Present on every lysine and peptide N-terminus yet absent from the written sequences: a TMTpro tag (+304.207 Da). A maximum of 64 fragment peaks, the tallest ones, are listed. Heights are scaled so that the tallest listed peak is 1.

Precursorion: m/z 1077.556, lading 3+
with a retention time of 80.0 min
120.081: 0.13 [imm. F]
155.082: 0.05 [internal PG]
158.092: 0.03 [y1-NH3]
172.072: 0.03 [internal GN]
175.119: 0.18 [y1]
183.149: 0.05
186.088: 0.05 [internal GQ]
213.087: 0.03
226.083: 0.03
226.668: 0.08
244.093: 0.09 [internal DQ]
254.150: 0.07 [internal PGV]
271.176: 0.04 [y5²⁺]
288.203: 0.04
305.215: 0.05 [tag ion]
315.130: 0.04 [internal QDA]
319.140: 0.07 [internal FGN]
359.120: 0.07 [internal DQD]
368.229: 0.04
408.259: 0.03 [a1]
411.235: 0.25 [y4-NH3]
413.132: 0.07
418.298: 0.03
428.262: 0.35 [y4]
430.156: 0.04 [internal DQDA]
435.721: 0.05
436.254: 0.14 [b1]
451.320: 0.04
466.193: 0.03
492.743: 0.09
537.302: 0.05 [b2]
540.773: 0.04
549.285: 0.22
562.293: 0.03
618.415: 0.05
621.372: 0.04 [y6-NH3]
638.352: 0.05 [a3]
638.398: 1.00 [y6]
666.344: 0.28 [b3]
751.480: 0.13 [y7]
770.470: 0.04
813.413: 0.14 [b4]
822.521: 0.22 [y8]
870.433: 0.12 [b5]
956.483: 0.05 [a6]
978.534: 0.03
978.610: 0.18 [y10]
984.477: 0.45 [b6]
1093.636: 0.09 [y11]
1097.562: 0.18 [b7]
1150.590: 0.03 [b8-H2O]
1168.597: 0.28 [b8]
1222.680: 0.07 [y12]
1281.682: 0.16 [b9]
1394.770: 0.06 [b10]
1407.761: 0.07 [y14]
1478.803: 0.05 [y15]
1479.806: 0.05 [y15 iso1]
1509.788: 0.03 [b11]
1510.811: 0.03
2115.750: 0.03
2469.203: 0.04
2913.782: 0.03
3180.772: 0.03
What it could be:
1. MTEFGNLALIDQDAGQEDGVAIPLPGVR: firm
Modified residues: only the fixed ones
Backbone bonds with an ion: 22 of 27
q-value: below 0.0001
From protein: Periodic tryptophan protein 2 homolog (PWP2, Q15269)
Organism: Homo sapiens

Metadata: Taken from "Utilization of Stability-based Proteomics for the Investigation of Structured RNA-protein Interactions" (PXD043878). The material is from Homo sapiens. Experimental condition: strain: LNCaP; material: nuclear lysate. The protease used was trypsin. Precursors were fragmented using HCD; instrument: Orbitrap Exploris 480.